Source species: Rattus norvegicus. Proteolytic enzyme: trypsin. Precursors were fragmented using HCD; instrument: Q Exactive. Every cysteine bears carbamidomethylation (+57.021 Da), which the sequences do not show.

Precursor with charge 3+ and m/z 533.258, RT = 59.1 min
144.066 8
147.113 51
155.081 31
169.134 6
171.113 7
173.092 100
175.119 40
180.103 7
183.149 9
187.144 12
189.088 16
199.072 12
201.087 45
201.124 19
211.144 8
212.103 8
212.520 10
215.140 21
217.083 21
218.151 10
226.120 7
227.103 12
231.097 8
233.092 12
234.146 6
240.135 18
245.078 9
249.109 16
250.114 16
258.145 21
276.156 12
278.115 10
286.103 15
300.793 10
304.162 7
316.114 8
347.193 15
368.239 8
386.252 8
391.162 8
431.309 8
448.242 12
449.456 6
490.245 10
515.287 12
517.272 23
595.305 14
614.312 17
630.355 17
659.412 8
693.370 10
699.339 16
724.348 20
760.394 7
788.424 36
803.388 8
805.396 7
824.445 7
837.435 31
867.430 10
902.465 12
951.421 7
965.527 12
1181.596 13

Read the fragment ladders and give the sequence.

Precursor neutral mass is 1596.752 Da (m/z 533.258, charge state 3+).

The y-ion series, read from the C-terminus, with a start of 19.018 (water plus a proton):
y1 147.113: +128.095 = K
y2 276.156: +129.043 = E
y3 347.193: +71.037 = A
y4 448.242: +101.049 = T
y5 595.305: +147.063 = F
y6 724.348: +129.043 = E
y7 837.435: +113.087 = L/I
y8 965.527: +128.092 = K
y10 1181.596: +216.069 = a gap, perhaps D + T, or E + S
The whole peptide (MH+) lies 416.16 above the last y ion, matching residues not identified by this step

Series: b; read from: N-terminus; start: a proton (1.007):
b2 201.087: +200.080 = a gap, perhaps A + E
b3 316.114: +115.027 = D

b 316.114 plus y 1181.596 differs from the neutral mass plus two protons by 101.06 = T

These singly charged ions give only part of the sequence: <200.080>DT<216.069>KLEFTAEK. Leu and Ile weigh the same, so both are written L.

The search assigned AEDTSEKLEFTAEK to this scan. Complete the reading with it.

200.080 = AE (calculated 200.080)
216.069 = SE (calculated 216.075)
Whole peptide: calculated 1596.752 Da, measured 1596.752.

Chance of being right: 0.99
Peak annotations:
  173.092 a(2)
  147.113 y(1)
  201.087 b(2)
  837.435 y(7)
  258.145 y(2)-H2O
  724.348 y(6)
  699.339 y(12)²⁺
  347.193 y(3)
  595.305 y(5)
  1181.596 y(10)
  276.156 y(2)
  448.242 y(4)
  965.527 y(8)
  316.114 b(3)
Further peaks fit a co-eluting peptide: YNGTLNLDR (2+), giving y(1) 175.119, b(2) 278.115, y(4) 517.272, y(5) 630.355, y(7) 788.424, y(8) 902.465